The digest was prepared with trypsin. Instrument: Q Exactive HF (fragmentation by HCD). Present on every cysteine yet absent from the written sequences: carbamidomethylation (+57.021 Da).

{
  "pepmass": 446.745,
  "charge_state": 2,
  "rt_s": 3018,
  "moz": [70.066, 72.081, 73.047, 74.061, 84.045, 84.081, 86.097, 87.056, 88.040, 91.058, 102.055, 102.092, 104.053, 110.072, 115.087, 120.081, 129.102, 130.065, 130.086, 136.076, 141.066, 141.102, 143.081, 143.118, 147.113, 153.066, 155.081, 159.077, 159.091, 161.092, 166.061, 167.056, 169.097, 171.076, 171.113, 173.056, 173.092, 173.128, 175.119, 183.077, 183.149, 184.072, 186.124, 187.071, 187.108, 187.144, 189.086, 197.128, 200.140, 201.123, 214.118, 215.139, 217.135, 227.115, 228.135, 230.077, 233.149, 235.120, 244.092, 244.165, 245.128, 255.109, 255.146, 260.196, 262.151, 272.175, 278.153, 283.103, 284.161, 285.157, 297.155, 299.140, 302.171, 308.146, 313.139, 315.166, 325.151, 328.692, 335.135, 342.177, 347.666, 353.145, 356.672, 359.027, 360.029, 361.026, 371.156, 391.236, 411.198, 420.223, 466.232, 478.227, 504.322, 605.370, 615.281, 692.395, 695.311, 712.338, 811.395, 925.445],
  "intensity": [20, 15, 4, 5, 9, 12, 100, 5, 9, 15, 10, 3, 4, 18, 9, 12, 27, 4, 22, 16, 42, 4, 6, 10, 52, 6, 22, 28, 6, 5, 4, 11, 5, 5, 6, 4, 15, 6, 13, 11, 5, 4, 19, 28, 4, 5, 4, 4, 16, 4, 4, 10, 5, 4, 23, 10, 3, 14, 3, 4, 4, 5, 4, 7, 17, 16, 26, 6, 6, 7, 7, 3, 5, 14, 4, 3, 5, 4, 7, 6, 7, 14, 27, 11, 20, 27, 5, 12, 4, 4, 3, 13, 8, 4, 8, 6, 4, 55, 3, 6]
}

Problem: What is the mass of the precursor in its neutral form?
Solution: Mass (neutral) 891.475 Da, computed as (m/z − 1.00728) × 2.

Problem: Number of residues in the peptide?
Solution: It has 8 residues.

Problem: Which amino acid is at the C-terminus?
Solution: Residue: lysine (K).

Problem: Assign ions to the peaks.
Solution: y1 at 147.113, y2 at 278.153, y3 at 391.236, y4 at 504.322, y5 at 605.370, y6 at 692.395, y1-H2O at 129.102, y1-NH3 at 130.086, b2-H2O at 183.077, b4-H2O at 371.156, a1 at 102.055, a2 at 173.092, int(STL-H2O) at 284.161, int(STL) at 302.171, Imm-T at 74.061, Imm-E-H2O at 84.045, Imm-K-NH3 at 84.081, Imm-L/I at 86.097, Imm-M at 104.053

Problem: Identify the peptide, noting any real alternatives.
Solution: {"EASTLIMK": 0.99}

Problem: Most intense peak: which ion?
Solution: m/z 86.097 is Imm-L/I: the immonium ion of leucine or isoleucine.